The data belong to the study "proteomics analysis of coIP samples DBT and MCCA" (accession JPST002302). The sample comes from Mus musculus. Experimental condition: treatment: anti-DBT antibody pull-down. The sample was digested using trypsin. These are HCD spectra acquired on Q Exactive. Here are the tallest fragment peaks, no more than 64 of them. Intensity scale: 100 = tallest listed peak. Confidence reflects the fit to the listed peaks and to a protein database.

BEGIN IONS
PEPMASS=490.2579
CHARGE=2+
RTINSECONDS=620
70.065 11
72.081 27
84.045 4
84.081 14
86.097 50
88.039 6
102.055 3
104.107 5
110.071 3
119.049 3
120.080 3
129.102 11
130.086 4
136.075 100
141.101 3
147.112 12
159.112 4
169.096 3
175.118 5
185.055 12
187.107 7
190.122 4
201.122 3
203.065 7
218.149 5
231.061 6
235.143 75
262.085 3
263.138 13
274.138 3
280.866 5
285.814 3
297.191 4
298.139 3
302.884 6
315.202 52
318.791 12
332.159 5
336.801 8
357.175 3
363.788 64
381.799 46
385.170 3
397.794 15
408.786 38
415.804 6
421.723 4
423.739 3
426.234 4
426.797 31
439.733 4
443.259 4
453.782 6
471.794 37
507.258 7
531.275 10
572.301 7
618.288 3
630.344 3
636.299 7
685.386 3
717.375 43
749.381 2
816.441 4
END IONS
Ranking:
1) YVSVSEPAK (confidence 0.99)
Elemental formula: C44H70N10O15
Calculated monoisotopic mass: 978.5022 Da
Precursor mass error: -1.0 ppm
Bonds covered: 7 of 8
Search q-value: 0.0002
Species: Mus musculus
Observed mass: 978.501 Da
Residues the ladder does not order: S5-E6
Labelled peaks: 147.112 y1, 218.149 y2, 315.202 y3, 531.275 y5, 630.344 y6, 717.375 y7, 816.441 y8, 263.138 b2, 129.102 y1-H2O, 130.086 y1-NH3, 201.122 y2-NH3, 297.191 y3-H2O, 426.234 y4-H2O, 332.159 b3-H2O, 235.143 a2, 141.101 int PA-CO, 159.112 int VS-CO, 169.096 int PA, 187.107 int VS, 274.138 int SVS, 298.139 int EPA, 385.170 int SEPA, 70.065 Imm-P, 72.081 Imm-V, 84.045 Imm-E-H2O, 84.081 Imm-K-NH3, 102.055 Imm-E, 136.075 Imm-Y